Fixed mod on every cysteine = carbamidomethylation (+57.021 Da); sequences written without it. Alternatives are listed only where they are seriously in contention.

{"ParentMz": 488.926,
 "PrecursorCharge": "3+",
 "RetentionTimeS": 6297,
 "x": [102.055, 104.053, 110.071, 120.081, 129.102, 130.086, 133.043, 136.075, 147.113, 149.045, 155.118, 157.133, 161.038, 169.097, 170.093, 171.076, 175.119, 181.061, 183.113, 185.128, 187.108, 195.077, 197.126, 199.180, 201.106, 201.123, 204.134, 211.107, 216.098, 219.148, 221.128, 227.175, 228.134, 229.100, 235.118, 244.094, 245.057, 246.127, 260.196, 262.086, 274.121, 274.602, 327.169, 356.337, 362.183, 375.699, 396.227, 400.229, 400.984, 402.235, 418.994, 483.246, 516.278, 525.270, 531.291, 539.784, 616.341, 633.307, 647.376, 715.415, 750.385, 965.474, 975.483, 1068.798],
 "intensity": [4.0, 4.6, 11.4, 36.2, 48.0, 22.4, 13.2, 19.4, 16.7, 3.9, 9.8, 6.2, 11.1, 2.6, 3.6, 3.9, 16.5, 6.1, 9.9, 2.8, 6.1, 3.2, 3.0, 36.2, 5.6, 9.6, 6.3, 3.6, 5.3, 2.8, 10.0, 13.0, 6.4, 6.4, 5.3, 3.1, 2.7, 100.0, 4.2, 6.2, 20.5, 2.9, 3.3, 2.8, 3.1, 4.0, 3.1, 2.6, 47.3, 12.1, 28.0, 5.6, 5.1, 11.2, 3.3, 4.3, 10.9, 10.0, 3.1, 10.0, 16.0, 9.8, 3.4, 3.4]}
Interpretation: CIIINTPHNPTGK
Conf.: medium, 70%
Close rivals: CILLNTPHNPTGK (very low, 30%)
The I/L forms fit the peaks equally well.
Ions assigned (top candidate):
110.071	Imm-H
129.102	y1-H2O
130.086	y1-NH3
133.043	a1
147.113	y1
187.108	y2-NH3
204.134	y2
246.127	a2
274.121	b2
327.169	y6++
375.699	y7++
402.235	y4
483.246	y9++
516.278	y5
539.784	y10++
750.385	y7
965.474	y9

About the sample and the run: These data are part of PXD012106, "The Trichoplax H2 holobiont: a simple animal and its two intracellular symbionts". Species: Trichoplax sp. H2. Sample details: material: whole animals. The protease used was trypsin. Mass spectrometer Q Exactive, fragmentation HCD.